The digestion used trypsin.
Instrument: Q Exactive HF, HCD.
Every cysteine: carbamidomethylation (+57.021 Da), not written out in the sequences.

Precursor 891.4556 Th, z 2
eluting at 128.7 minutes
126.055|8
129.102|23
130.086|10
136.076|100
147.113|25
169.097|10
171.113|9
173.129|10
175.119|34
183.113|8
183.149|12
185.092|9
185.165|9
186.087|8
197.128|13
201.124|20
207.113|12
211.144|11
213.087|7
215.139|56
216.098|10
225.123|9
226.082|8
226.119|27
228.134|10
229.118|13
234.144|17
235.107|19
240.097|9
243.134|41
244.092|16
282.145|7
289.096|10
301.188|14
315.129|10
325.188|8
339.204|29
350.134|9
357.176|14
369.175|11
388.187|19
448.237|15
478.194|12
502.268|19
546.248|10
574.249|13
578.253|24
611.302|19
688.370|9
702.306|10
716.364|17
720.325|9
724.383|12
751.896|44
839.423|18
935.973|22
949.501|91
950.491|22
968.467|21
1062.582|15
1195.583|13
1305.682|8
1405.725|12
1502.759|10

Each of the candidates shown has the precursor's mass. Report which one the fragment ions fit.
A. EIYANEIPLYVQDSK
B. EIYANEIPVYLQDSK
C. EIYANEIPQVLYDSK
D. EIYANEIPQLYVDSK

Choice D (EIYANEIPQLYVDSK).

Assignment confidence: confident
What each peak is: 147.113 y1, 234.144 y2, 448.237 y4, 611.302 y5, 724.383 y6, 949.501 y8, 1062.582 y9, 1305.682 y11, 243.134 b2, 720.325 b6, 129.102 y1-H2O, 130.086 y1-NH3, 225.123 b2-H2O, 388.187 b3-H2O, 574.249 b5-NH3, 702.306 b6-H2O, 215.139 a2, 183.149 int IP-CO, 186.087 int AN, 207.113 int YA-CO, 211.144 int IP, 216.098 int NE-CO, 226.082 int NE-H2O, 226.119 int PQ, 235.107 int YA, 244.092 int NE, 315.129 int ANE, 339.204 int IPQ, 357.176 int NEI, 478.194 int YANE, 502.268 int PQLY, 716.364 int PQLYVD, 136.076 Y immonium